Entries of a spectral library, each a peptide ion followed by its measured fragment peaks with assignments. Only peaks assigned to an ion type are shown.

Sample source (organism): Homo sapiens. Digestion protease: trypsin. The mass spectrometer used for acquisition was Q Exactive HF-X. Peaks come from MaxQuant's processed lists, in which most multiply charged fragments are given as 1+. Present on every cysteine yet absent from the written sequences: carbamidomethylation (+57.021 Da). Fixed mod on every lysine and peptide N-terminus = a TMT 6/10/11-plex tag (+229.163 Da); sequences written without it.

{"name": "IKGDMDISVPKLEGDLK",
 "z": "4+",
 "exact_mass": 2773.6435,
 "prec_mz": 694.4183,
 "peaks": [[230.171, 0.54, "cleaved tag"], [343.255, 0.06, "b1"], [376.276, 0.36, "y1"], [489.360, 0.19, "y2"], [661.409, 0.07, "y4"], [790.453, 0.07, "y5"], [800.472, 0.12, "b16^3"], [869.495, 0.05, "int(PKLEGD)"], [872.561, 0.37, "b4"], [903.537, 0.07, "y6"], [1118.630, 0.56, "b6"], [1300.734, 0.16, "b8-H2O"], [1318.745, 0.27, "b8"], [1357.847, 0.37, "y8"], [1389.818, 0.06, "a9"], [1417.815, 0.08, "b9"], [1543.954, 0.05, "y10"], [1657.034, 0.07, "y11"], [1985.214, 0.05, "b12"], [2286.302, 0.11, "b15"], [2774.656, 1.00, "precursor"]]}
Estimated confidence: very high, 99%